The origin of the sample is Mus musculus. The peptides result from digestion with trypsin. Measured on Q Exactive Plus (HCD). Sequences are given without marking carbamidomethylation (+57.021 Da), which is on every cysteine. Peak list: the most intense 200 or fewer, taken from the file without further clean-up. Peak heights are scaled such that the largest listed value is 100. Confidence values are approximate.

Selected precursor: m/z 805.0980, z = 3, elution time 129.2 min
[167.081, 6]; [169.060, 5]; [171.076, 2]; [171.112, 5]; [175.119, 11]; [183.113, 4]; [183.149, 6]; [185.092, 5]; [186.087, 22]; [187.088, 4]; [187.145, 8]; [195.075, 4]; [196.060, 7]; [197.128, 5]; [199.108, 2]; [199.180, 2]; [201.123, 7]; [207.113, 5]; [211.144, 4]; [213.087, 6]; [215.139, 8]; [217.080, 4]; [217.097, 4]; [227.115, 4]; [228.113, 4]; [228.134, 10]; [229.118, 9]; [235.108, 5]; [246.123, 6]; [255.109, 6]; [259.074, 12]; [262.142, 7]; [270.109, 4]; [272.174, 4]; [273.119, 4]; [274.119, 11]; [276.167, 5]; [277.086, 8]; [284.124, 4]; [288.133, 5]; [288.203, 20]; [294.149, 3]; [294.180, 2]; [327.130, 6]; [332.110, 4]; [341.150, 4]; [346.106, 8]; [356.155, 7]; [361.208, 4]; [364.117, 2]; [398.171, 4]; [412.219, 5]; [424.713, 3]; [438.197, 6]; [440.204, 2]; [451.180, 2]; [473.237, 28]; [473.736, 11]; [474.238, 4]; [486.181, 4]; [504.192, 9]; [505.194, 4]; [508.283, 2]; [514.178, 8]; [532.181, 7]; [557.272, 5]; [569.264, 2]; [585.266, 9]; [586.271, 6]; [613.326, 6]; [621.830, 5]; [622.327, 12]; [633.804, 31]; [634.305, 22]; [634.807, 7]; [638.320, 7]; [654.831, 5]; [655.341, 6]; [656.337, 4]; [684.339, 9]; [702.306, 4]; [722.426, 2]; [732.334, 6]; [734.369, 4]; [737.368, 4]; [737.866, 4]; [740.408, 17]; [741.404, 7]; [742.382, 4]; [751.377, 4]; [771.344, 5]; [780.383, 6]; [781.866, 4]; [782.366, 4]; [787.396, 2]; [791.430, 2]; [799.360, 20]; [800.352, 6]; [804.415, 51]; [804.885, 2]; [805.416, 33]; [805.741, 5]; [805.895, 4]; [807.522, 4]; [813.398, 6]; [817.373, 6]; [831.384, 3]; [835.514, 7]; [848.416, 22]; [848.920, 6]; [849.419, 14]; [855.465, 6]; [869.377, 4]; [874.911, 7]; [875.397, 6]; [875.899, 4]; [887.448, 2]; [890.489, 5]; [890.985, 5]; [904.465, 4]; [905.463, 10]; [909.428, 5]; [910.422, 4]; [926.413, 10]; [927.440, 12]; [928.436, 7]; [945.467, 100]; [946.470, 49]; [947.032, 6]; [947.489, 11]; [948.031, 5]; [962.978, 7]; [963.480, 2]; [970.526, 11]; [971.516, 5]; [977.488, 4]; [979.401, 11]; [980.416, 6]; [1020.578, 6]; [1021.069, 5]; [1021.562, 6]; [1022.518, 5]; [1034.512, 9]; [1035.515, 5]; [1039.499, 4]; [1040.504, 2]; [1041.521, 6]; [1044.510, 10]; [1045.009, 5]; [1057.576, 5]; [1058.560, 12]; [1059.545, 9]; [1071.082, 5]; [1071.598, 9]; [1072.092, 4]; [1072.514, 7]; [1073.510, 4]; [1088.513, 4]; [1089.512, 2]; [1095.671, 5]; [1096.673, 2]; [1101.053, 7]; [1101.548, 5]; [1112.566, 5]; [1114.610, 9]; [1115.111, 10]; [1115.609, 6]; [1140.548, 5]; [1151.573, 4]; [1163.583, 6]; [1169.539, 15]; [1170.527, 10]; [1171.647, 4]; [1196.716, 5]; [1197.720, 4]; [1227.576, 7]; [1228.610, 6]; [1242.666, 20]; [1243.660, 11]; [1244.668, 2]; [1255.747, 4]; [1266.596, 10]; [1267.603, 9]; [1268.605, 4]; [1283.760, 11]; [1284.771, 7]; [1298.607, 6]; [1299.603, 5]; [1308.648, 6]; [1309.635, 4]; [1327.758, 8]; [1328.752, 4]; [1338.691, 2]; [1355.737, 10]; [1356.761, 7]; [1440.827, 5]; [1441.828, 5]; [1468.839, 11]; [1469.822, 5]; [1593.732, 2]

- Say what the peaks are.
  169.06	b2-NH3
186.09	b2
255.11	b3-H2O
262.14	y2
273.12	b3
356.16	b4-H2O
361.21	y3
424.71	y7^2+
438.20	internal PPEN
473.24	y8^2+
473.74	y8^2+ isotope
474.24	y8^2+ 2nd isotope
508.28	y4
585.27	internal PPENF
586.27	internal PPENF isotope
613.33	b12-NH3^2+
621.83	b12^2+
622.33	y5
684.34	internal PPENFV
702.31	internal PENFVD
751.38	y6
831.38	y7-NH3
848.42	y7
849.42	y7 isotope
887.45	b8-NH3
890.49	y16^2+
890.99	y16^2+ isotope
904.47	b8
927.44	y8-H2O
928.44	y8-H2O isotope
945.47	y8
946.47	y8 isotope
947.03	y17^2+
1020.58	y18^2+
1041.52	y9-NH3
1058.56	y9
1071.08	y19^2+
1114.61	y20^2+
1115.11	y20^2+ isotope
1115.61	y20^2+ 2nd isotope
1171.65	y10
1242.67	b12
1243.66	b12 isotope
1244.67	b12 2nd isotope
1338.69	b13-NH3
1355.74	b13
1440.83	a14
1441.83	a14 isotope
1468.84	b14

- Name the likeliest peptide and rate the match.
  NASTFINRPALGILPPENFVDK (prob. 99%)

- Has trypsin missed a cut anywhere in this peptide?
  Zero missed sites.

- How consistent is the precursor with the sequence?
  The error is -3.3 ppm relative to the theoretical m/z of 805.1007.

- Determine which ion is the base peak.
  That's y8 at m/z 945.467, in other words the last 8 residues (PPENFVDK), charge 1+.

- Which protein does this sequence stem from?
  4-aminobutyrate aminotransferase, mitochondrial (Abat, P61922), residues 121 to 142.